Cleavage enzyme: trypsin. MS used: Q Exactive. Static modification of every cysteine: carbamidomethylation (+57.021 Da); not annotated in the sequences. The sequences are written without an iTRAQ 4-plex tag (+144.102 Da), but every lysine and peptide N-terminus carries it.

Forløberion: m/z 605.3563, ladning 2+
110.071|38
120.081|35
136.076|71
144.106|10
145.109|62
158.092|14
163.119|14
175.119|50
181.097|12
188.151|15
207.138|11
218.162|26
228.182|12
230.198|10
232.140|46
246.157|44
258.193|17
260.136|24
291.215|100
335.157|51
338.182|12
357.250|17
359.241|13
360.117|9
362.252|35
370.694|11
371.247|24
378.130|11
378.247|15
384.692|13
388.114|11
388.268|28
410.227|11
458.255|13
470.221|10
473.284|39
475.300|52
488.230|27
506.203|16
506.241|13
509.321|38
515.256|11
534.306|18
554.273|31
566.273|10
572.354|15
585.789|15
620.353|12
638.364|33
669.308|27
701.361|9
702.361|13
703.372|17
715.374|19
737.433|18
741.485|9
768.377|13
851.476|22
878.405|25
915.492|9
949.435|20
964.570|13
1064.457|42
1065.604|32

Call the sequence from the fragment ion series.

Neutral precursor mass: 1208.698 Da, from m/z 605.3563 at charge 2+.

From the C-terminus, the y series, with water plus one proton (19.018) as its origin:
y1 291.215: +272.197 = K(+144.10)
y2 362.252: +71.037 = A
y3 509.321: +147.069 = F
y4 638.364: +129.043 = E
y5 737.433: +99.069 = V
y6 851.476: +114.043 = N
How far from the last y ion to MH+? 358.23 = a gap (could be L/I + T, after taking off the terminal +144.10, in either order)

b ions in order from the N-terminus, measured from a proton (1.007):
b1 246.157: +245.150 = T with the terminal +144.10
b2 359.241: +113.084 = L/I
b3 473.284: +114.043 = N
b4 572.354: +99.070 = V

The peptide that matches is TINVEFAK, with a calculated mass of 1208.701 Da. Note that the steps do not separate L from I.

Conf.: 99%
Labelled peaks:
| m/z | ion |
|---|---|
| 291.215 | y1 |
| 362.252 | y2 |
| 509.321 | y3 |
| 638.364 | y4 |
| 737.433 | y5 |
| 851.476 | y6 |
| 246.157 | b1 |
| 359.241 | b2 |
| 473.284 | b3 |
| 572.354 | b4 |
| 620.353 | y4-18 |
| 218.162 | a1 |
| 120.081 | F immonium |
| 145.109 | tag ion |